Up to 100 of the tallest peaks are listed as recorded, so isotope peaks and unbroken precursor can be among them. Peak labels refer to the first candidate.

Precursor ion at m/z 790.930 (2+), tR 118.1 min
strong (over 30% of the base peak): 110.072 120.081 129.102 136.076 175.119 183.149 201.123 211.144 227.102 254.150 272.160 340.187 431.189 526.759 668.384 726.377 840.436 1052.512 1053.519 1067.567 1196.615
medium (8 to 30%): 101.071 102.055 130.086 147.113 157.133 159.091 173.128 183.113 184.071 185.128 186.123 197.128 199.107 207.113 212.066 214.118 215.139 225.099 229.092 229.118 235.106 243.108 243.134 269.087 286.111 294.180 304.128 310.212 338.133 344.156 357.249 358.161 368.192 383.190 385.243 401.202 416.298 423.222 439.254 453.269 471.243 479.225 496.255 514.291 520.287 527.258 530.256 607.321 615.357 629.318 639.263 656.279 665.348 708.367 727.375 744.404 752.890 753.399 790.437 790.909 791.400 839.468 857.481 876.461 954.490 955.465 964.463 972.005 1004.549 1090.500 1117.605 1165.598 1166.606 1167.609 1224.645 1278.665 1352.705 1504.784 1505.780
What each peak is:
344.156	y3 +HST
431.189	y4 +S
530.256	y5 +V
629.318	y6 +V
726.377	y7 +P
839.468	y8 +I
954.490	y9 +D
1067.567	y10 +I
1196.615	y11 +E
201.123	b2 +LS
272.160	b3 +A
385.243	b4 +I
514.291	b5 +E
102.055	y1-H2O
708.367	y7-H2O
183.113	b2-H2O
254.150	b3-H2O
173.128	a2
357.249	a4
310.212	internal IPV
358.161	internal EID
401.202	internal SAIE
439.254	internal IDIP
471.243	internal IEID
520.287	internal PVVSH
607.321	internal PVVSHS
110.072	immonium H
727.375	y7+i
Suggested sequence: LSAIEIDIPVVSHST, 99%
Modifications: none; Formula: C70H117N17O24; Monoisotopic mass: 1579.8457 Da; Share of listed intensity explained: 33%; Bond coverage: 11 of 14; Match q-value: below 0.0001; Species: Mus musculus; Neutral mass: 1579.845 Da; Order not shown by the fragments: L1-S2, H13-T15

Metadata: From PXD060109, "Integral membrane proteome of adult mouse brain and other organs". Sample from Mus musculus. Sample conditions: genotype: wild type; material: forebrain; extract: integral membrane fraction (carbonate-extracted); time: adult. Digestion enzyme: trypsin.